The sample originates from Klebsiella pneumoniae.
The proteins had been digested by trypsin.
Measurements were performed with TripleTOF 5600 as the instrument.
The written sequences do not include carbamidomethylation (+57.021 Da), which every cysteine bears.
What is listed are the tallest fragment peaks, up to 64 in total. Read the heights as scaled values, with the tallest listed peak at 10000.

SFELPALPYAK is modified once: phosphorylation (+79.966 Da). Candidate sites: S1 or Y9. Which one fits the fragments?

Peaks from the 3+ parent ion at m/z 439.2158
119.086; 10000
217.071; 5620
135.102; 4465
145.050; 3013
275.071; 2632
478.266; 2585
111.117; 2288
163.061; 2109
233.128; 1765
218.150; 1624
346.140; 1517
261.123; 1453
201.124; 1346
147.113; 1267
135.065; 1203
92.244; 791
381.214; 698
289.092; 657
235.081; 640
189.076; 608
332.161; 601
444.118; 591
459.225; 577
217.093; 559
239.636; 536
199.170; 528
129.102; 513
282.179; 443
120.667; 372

Assigned site S1: S[Phospho]FELPALPYAK. The ions y3 at 381.214, b3 at 444.118 and y4 at 478.266 fit S1 and not Y9.

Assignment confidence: 99%
Fragment matches: y1-18 at 129.102, y1 at 147.113, y2-17 at 201.124, y2 at 218.150, y4^2+ at 239.636, int PYA at 332.161, b3-98 at 346.140, y3 at 381.214, b3 at 444.118, b4-98 at 459.225, y4 at 478.266